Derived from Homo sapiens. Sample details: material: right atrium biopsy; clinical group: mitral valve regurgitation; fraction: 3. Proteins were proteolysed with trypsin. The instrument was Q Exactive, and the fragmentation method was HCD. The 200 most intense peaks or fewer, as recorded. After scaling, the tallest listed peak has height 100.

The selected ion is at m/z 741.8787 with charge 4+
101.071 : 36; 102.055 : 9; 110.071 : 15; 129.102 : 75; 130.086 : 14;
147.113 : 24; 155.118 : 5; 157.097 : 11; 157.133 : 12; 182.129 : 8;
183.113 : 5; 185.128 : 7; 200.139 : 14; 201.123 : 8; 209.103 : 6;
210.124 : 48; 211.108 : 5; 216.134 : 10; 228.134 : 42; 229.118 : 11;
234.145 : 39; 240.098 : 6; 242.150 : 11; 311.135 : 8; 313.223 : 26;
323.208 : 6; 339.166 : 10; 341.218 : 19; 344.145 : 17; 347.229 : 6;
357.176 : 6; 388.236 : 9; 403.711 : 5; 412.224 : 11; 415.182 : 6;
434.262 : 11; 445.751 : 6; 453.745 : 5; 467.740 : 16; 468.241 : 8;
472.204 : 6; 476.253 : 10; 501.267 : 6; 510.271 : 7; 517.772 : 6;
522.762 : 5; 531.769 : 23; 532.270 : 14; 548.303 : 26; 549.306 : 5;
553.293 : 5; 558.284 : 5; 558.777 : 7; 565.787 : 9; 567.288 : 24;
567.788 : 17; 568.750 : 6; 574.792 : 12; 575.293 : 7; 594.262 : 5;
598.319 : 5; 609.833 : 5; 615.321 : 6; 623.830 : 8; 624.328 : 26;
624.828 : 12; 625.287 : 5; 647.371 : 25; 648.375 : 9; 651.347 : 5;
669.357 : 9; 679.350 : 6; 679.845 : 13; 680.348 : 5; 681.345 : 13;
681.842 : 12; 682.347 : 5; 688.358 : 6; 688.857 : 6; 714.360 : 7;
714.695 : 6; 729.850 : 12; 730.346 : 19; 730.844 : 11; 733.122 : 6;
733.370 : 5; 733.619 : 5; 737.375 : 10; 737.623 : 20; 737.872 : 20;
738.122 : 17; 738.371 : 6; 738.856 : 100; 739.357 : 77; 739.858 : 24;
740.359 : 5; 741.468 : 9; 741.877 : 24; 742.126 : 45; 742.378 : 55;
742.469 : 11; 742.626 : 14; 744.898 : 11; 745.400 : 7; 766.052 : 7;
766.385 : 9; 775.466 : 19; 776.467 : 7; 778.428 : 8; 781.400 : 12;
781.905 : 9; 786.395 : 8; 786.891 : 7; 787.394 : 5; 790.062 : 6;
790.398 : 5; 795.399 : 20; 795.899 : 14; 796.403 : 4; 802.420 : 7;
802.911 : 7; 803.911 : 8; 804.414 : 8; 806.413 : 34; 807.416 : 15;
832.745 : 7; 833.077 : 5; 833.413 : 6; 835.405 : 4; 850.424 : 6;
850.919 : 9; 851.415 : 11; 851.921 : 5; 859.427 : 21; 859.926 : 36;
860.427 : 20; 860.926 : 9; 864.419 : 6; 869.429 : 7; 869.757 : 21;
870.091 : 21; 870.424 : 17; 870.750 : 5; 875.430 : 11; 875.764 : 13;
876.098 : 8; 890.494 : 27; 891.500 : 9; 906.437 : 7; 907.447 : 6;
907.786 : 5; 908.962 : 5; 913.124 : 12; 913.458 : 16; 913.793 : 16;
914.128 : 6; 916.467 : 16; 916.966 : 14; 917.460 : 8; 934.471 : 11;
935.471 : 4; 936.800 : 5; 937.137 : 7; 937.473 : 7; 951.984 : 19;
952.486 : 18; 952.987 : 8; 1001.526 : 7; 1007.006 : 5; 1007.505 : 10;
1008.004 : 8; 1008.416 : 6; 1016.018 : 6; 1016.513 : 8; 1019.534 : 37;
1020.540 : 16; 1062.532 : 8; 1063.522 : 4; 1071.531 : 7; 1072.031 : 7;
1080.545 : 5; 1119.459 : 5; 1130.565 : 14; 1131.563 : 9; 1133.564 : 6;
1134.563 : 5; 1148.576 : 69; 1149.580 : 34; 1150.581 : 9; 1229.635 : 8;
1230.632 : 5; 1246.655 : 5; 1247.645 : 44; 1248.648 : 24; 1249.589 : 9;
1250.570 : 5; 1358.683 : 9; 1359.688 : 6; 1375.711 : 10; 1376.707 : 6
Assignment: [+27.9949]-KALQEAHQQALDDLQVEEDKVNSLSK
Match probability: 0.90
Precursor mass error: +0.7 ppm
Explained intensity: 87%
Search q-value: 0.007
From protein: Myosin-6 (MYH6, P13533)
Taxon: Homo sapiens
Observed mass: 2963.486 Da
Order not shown by the fragments: none
Fragment annotation: {"101.071": "imm Q", "102.055": "imm E", "110.071": "imm H", "129.102": "a1", "130.086": "y1-17", "147.113": "y1", "157.097": "b1", "157.133": "internal AL-28", "183.113": "internal SL-18", "185.128": "internal AL", "200.139": "a2", "201.123": "internal SL", "209.103": "internal AH", "210.124": "b2-18", "211.108": "b2-17", "216.134": "y2-18", "228.134": "b2", "229.118": "internal LD", "234.145": "y2", "242.150": "internal LQ", "313.223": "a3", "323.208": "b3-18", "341.218": "b3", "344.145": "internal LDD", "347.229": "y3", "357.176": "internal DLQ", "388.236": "y7^2", "403.711": "b7^2", "415.182": "internal ALDD", "434.262": "y4", "445.751": "y8^2", "467.740": "b8^2", "468.241": "b8^2+i", "472.204": "internal DDLQ", "501.267": "y9-18^2", "510.271": "y9^2", "522.762": "b9-18^2", "531.769": "b9^2", "532.270": "b9^2+i", "548.303": "y5", "549.306": "y5+i", "558.284": "b10-18^2", "558.777": "b10-17^2", "565.787": "y10-18^2", "567.288": "b10^2", "567.788": "b10^2+i", "574.792": "y10^2", "575.293": "y10^2+i", "598.319": "b5", "615.321": "b11-17^2", "623.830": "b11^2", "624.328": "y11^2", "624.828": "y11^2+i", "647.371": "y6", "648.375": "y6+i", "651.347": "b6-18", "669.357": "b6", "679.350": "y12-18^2", "679.845": "y12-17^2", "680.348": "y12-17^2+i", "681.345": "b12^2", "681.842": "b12^2+i", "682.347": "b12^2+2i", "688.358": "y12^2", "688.857": "y12^2+i", "729.850": "b13-18^2", "730.346": "b13-17^2", "730.844": "b13-17^2+i", "737.375": "precursor-18^4", "737.623": "precursor-17^4", "737.872": "precursor-17^4+i", "738.122": "precursor-17^4+2i", "738.371": "precursor-17^4+3i", "738.856": "b13^2", "739.357": "b13^2+i", "739.858": "b13^2+2i", "740.359": "b13^2+3i", "741.877": "precursor^4", "742.126": "precursor^4+i", "742.378": "precursor^4+2i", "742.626": "precursor^4+3i", "744.898": "y13^2", "745.400": "y13^2+i", "766.052": "y20^3", "766.385": "y20^3+i", "775.466": "y7", "776.467": "y7+i", "786.395": "b14-18^2", "786.891": "b14-18^2+i", "787.394": "b14-18^2+2i", "795.399": "b14^2", "795.899": "b14^2+i", "796.403": "b14^2+2i", "806.413": "b7", "807.416": "b7+i", "832.745": "y22^3", "833.077": "y22^3+i", "833.413": "y22^3+2i", "850.424": "b15-18^2", "850.919": "b15-17^2", "851.415": "y15-17^2", "851.921": "y15-17^2+i", "859.427": "b15^2", "859.926": "y15^2", "860.427": "y15^2+i", "860.926": "y15^2+2i", "875.430": "y23^3", "875.764": "y23^3+i", "876.098": "y23^3+2i", "890.494": "y8", "891.500": "y8+i", "908.962": "b16^2", "913.124": "y24^3", "913.458": "y24^3+i", "913.793": "y24^3+2i", "914.128": "y24^3+3i", "916.467": "y16^2", "916.966": "y16^2+i", "917.460": "y16^2+2i", "934.471": "b8", "935.471": "b8+i", "936.800": "y25^3", "937.137": "y25^3+i", "937.473": "y25^3+2i", "951.984": "y17^2", "952.486": "y17^2+i", "952.987": "y17^2+2i", "1001.526": "y9-18", "1007.006": "y18-18^2", "1007.505": "y18-17^2", "1008.004": "y18-17^2+i", "1016.018": "y18^2", "1016.513": "y18^2+i", "1019.534": "y9", "1020.540": "y9+i", "1062.532": "b9", "1071.531": "y19-17^2", "1072.031": "y19-17^2+i", "1130.565": "y10-18", "1131.563": "y10-18+i", "1133.564": "b10", "1134.563": "b10+i", "1148.576": "y10", "1149.580": "y10+i", "1150.581": "y10+2i", "1229.635": "b11-17", "1230.632": "b11-17+i", "1246.655": "b11", "1247.645": "y11", "1248.648": "y11+i", "1358.683": "y12-17", "1359.688": "y12-17+i", "1375.711": "y12", "1376.707": "y12+i"}